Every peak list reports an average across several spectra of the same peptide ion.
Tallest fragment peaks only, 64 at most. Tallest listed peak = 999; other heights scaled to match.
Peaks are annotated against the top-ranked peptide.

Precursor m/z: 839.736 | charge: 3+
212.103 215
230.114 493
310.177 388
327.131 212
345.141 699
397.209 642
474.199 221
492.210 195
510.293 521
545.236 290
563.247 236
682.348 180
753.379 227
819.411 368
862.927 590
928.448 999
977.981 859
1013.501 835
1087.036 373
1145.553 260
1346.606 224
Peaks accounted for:
212.103: b3-H2O
230.114: b3
310.177: y2
327.131: b4-H2O
345.141: b4
397.209: y3
474.199: b5-H2O
492.210: b5
510.293: y4
545.236: b6-H2O
563.247: b6
682.348: y6
753.379: y7
819.411: y16²⁺
862.927: y17²⁺
928.448: y18²⁺
977.981: y19²⁺
1013.501: y20²⁺
1087.036: y21²⁺
Suggested sequence: TGADFAVMSGGGIRDSIEAGDISYK (very strong)
Mods: none
Theoretical neutral mass: 2516.1853 Da
Source protein: Protein UshA (ushA, P07024)
Protein positions: 397-421
Taxon: Escherichia coli
Order not fixed by the main ion series: T1-A3, G10-E18, G20-D21, Y24-K25

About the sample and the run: Organism: Escherichia coli. The spectra were recorded with HCD fragmentation.